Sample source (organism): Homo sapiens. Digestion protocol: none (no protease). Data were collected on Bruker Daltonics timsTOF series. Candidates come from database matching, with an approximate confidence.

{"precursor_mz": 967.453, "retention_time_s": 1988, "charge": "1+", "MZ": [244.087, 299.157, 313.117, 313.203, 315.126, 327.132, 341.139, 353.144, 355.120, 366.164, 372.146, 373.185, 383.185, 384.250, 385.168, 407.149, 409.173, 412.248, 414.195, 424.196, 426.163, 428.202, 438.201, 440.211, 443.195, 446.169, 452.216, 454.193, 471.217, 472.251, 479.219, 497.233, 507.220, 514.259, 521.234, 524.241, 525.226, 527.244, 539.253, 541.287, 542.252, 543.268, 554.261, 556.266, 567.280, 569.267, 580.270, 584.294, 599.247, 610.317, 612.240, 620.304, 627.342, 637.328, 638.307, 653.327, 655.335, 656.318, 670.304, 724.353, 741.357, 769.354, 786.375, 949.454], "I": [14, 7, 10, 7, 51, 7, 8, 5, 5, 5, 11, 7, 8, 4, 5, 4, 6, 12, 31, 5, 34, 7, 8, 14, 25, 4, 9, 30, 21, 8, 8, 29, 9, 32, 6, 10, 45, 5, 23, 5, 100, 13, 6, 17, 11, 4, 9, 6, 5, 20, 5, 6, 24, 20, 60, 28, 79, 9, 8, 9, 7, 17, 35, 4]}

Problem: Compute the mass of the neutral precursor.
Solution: Result 966.446 Da; calc: (m/z − 1.00728) × 1.

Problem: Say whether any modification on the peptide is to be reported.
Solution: No reportable modification.

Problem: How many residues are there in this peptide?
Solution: 9 residues.

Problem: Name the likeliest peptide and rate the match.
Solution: NEAVGALMY, 0.99

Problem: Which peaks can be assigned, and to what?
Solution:
mz,ion
313.117,y2
497.233,y4
554.261,y5
653.327,y6
724.353,y7
244.087,b2
315.126,b3
414.195,b4
471.217,b5
542.252,b6
655.335,b7
786.375,b8
454.193,b5-NH3
524.241,b6-H2O
525.226,b6-NH3
637.328,b7-H2O
638.307,b7-NH3
769.354,b8-NH3
514.259,a6
627.342,a7
949.454,prec-H2O
373.185,int. GALM

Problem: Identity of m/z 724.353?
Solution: Identity of m/z 724.353: y7 - the last 7 residues (AVGALMY), charge 1+.